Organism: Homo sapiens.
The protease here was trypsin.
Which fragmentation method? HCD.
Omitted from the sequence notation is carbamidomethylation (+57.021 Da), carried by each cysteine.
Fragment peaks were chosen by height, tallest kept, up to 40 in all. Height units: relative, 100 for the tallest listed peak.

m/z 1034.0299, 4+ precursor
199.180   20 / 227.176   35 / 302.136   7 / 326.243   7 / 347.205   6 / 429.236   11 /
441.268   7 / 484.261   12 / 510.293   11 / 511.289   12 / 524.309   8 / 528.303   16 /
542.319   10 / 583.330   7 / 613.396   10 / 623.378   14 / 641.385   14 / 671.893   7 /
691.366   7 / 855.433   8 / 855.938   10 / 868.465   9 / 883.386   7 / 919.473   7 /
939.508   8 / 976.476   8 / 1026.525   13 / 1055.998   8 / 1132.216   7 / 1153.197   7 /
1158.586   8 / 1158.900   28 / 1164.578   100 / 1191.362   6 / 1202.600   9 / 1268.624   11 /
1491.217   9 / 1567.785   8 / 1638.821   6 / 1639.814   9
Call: LLVDSLPPSTKPFQEAQSELNQAAADLNQSAGEVVHATR as its M+1 isotope
Confidence: high, 90%
PTMs: none; Elemental formula: C178H287N51O62; Theoretical neutral mass: 4131.0873 Da; Intensity explained: 78%; Source protein: Talin-2 (TLN2, Q9Y4G6); Precursor neutral mass: 4132.090 Da (M+1 peak); Order not fixed by the main ion series: P8-K11, P12-L20, A25-D26, N28-Q29, G32-V34, A37-R39
Peak annotations:
199.180   20 [a2] / 227.176   35 [b2] / 302.136   7 [internal VDS] / 326.243   7 [b3] / 347.205   6 [y3] / 429.236   11 [n/a] /
441.268   7 [b4] / 484.261   12 [y4] / 510.293   11 [b5-H2O] / 511.289   12 [internal PPSTK] / 524.309   8 [n/a] / 528.303   16 [b5] /
542.319   10 [n/a] / 583.330   7 [y5] / 613.396   10 [a6] / 623.378   14 [b6-H2O] / 641.385   14 [b6] / 671.893   7 [n/a] /
691.366   7 [y13(2+)] / 855.433   8 [y17(2+)] / 855.938   10 [y17(2+) iso1] / 868.465   9 [y8] / 883.386   7 [n/a] / 919.473   7 [y18(2+)] /
939.508   8 [y9] / 976.476   8 [y19(2+)] / 1026.525   13 [y10] / 1055.998   8 [n/a] / 1132.216   7 [y32(3+)] / 1153.197   7 [n/a] /
1158.586   8 [n/a] / 1158.900   28 [n/a] / 1164.578   100 [y33(3+)] / 1191.362   6 [n/a] / 1202.600   9 [n/a] / 1268.624   11 [y12] /
1491.217   9 [y28(2+)] / 1567.785   8 [y15] / 1638.821   6 [y16] / 1639.814   9 [y16 iso1]